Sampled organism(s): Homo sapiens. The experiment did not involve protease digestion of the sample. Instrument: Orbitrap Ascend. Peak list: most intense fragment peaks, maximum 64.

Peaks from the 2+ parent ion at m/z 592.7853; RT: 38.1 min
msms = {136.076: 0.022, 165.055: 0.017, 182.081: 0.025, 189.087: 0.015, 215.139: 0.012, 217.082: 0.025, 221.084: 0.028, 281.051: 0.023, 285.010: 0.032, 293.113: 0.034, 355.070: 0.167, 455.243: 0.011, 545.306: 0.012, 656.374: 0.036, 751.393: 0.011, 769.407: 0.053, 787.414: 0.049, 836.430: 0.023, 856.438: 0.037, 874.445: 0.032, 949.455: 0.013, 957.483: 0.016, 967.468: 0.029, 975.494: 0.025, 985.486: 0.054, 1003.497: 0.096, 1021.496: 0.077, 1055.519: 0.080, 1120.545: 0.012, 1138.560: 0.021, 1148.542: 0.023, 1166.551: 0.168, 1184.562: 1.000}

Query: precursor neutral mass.
From (m/z − 1.00728) × 2 we get 1183.556 Da.

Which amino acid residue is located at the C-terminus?
Residue: tyrosine (Y).

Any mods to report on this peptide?
No modification to report.

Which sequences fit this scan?
ELREKMSEY
Confidence in the match: very high
Lower-ranked matches: none

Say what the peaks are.
182.081: y1
1055.519: y8
656.374: b5
787.414: b6
874.445: b7
1003.497: b8
293.113: y2-18
769.407: b6-18
856.438: b7-18
985.486: b8-18
215.139: a2
975.494: a8
1184.562: precursor
136.076: imm Y

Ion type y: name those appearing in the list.
y1 and y8.